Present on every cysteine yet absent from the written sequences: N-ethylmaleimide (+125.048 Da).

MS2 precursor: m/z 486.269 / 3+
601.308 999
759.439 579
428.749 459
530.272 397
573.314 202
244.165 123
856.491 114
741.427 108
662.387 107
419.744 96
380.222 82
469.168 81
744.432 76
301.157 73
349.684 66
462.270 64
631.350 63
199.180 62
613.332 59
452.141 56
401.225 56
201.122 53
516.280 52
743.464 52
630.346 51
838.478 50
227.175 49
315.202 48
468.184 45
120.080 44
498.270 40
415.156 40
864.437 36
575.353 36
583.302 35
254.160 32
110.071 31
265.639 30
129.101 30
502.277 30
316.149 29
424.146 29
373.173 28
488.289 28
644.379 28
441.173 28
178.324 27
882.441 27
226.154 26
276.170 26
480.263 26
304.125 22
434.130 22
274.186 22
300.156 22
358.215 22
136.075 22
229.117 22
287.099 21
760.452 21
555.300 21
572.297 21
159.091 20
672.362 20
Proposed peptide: RPFEAPPSLFAPK
Est. probability: 0.99
Mods: none; Calculated monoisotopic mass: 1455.7874 Da; Share of listed intensity explained: 80%; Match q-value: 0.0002; Neutral mass: 1455.785 Da
Assigned peaks: {"120.080": "Imm-F", "129.101": "y1-H2O", "201.122": "internal SL", "226.154": "y2-H2O", "244.165": "y2", "254.160": "b2", "265.639": "b4^2", "301.157": "b5^2", "315.202": "y3", "349.684": "b6^2", "380.222": "y7^2", "401.225": "b3", "419.744": "y8-H2O^2", "428.749": "y8^2", "462.270": "y4", "480.263": "precursor-H2O^3", "498.270": "b9^2", "502.277": "a4", "516.280": "internal PSLFA", "530.272": "b4", "573.314": "a5", "575.353": "y5", "583.302": "b5-H2O", "601.308": "b5", "613.332": "internal PPSLFA", "644.379": "y6-H2O", "662.387": "y6", "741.427": "y7-H2O", "759.439": "y7", "838.478": "y8-H2O", "856.491": "y8", "864.437": "b8-H2O", "882.441": "b8"}

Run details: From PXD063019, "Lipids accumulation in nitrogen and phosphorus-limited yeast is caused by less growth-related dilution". Organisms in this study: Yarrowia lipolytica and Rhodotorula toruloides. Conditions of this sample: strain: IFO0880; material: cells; method: label-free data-dependent acquisition, Orbitrap Fusion Lumos. Proteolytic enzyme: trypsin. Fragmentation used: HCD.